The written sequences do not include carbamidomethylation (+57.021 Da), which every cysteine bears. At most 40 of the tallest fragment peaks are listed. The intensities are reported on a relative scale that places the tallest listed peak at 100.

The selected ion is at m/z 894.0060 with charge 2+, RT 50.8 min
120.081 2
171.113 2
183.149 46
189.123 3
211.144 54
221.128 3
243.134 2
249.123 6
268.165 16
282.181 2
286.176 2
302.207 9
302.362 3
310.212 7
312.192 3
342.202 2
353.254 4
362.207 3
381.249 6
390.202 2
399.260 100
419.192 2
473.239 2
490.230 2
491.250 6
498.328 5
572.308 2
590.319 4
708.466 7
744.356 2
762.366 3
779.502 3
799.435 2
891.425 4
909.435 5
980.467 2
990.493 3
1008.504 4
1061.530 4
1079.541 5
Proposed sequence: TFLEVGDFVAPLVPLGL - secure, 99%
Elemental formula: C87H135N17O23
Theoretical neutral mass: 1785.9917 Da
Precursor mass error: +3.2 ppm
Matched intensity: 95%
Cleavages seen: 12 of 16
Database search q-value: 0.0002
Protein: Phosphatidylglycerol--prolipoprotein diacylglyceryl transferase (lgt, Q5ZRL2)
Termini: one end was not made by the enzyme
Stretches of unproven order: T1-F2, G6-D7, P11-L12, G16-L17
Peak assignments: 120.081 Imm-F, 171.113 y2-H2O, 183.149 internal PL-CO, 189.123 y2, 211.144 internal PL, 221.128 a2, 243.134 internal LE, 249.123 b2, 268.165 internal VAP, 282.181 internal APL, 302.207 y3, 310.212 internal PLV, 342.202 internal LEV, 362.207 b3, 381.249 y4-H2O, 390.202 internal FLE, 399.260 y4, 419.192 internal VGDF, 473.239 b4-H2O, 491.250 b4, 498.328 y5, 572.308 b5-H2O, 590.319 b5, 708.466 y7, 744.356 b7-H2O, 762.366 b7, 779.502 y8, 891.425 b8-H2O, 909.435 b8, 990.493 b9-H2O, 1008.504 b9, 1061.530 b10-H2O, 1079.541 b10

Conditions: Derived from Legionella pneumophila. Digestion was done with trypsin. Fragment spectra were generated by HCD and measured on Q Exactive.